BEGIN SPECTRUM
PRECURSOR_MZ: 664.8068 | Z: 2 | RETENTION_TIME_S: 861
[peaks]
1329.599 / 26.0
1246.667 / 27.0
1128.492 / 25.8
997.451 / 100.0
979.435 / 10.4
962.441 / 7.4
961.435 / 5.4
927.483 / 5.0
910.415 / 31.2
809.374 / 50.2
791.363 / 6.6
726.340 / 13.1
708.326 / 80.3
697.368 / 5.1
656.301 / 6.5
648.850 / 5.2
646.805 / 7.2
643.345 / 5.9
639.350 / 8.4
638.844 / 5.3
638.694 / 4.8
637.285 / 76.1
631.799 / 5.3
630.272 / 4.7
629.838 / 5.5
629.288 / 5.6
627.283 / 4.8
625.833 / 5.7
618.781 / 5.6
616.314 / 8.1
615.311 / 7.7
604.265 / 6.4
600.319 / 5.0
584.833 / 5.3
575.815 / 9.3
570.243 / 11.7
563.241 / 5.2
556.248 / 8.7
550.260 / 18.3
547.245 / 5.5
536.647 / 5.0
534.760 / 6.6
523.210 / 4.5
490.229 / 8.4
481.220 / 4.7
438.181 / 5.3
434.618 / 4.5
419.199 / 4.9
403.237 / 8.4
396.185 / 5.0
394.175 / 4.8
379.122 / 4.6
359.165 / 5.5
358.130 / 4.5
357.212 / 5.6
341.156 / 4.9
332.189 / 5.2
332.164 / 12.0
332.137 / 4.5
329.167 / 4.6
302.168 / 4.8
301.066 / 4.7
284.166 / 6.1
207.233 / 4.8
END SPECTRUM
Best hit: SLMSTTASSSSNR
Est. probability: 99%
Not ruled out: nothing close
Mods: none; Theoretical neutral mass: 1327.6038 Da; Error: -3.6 ppm; Intensity explained: 57%; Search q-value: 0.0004; Precursor neutral mass: 1327.599 Da; Stretches of unproven order: S1-L2, S9-R13
Ion assignments: 550.26 is y5, 637.29 is y6, 708.33 is y7, 809.37 is y8, 910.42 is y9, 997.45 is y10, 1128.49 is y11, 332.16 is b3, 419.20 is b4, 359.17 is y3-NH3, 791.36 is y8-H2O, 396.19 is y8-H2O++, 979.44 is y10-H2O, 490.23 is y10-H2O++, 656.30 is precursor-NH3++

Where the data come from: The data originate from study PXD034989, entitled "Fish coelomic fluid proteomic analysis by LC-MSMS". Digestion of the proteins employed trypsin. Acquisition was done on timsTOF Pro.